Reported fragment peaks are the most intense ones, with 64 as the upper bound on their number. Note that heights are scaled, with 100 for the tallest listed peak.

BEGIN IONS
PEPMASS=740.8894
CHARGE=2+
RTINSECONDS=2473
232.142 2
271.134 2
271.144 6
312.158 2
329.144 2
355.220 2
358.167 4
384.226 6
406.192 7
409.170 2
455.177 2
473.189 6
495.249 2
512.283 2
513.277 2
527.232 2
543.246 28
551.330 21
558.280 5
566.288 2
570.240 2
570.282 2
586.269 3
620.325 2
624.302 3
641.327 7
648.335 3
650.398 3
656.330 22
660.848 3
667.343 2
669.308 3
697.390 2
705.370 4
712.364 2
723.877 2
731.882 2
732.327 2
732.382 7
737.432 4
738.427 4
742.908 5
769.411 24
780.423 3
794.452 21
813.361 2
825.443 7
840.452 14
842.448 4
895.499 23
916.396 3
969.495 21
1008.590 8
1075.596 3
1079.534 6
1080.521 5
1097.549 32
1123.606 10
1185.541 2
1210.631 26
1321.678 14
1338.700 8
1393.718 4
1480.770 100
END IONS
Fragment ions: 232.142 [y2+ +GR], 406.192 [y3+ +C[+71.0371]], 543.246 [y4+ +H], 656.330 [y5+ +L], 769.411 [y6+ +L], 840.452 [y7+ +A], 969.495 [y8+ +E], 1097.549 [y9+ +Q], 1210.631 [y10+ +L], 1338.700 [y11+ +Q], 705.370 [y12++ +A], 271.144 [b3+ +AAQ], 384.226 [b4+ +L], 512.283 [b5+ +Q], 641.327 [b6+ +E], 712.364 [b7+ +A], 825.443 [b8+ +L], 1075.596 [b10+ +LH], 1079.534 [y9-H2O+], 1080.521 [y9-NH3+], 1321.678 [y11-NH3+], 660.848 [y11-H2O++], 495.249 [b5-NH3+], 624.302 [b6-NH3+], 731.882 [precursor-H2O++], 732.382 [precursor-NH3++], 1480.770 [precursor+], 329.144 [int. QEA]
First choice: AAQLQEALLHC[+71.0371]GR
Match confidence: firm
Theoretical neutral mass: 1479.7616 Da
Bond coverage: 11 of 12
Protein: Dystonin (DST, Q03001)
Position in protein: 5384-5396
Residues the ladder does not order: G12-R13

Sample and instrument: Derived from Homo sapiens. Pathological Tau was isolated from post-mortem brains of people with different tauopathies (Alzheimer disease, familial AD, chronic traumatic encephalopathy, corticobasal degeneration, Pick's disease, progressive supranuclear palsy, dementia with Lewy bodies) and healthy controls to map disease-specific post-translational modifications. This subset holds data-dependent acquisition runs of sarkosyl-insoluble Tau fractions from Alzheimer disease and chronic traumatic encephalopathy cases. Experimental condition: material: cerebral cortex; clinical group: chronic traumatic encephalopathy; extract: sarkosyl-insoluble fraction. The protease here was trypsin. What were the spectra measured on? timsTOF Pro.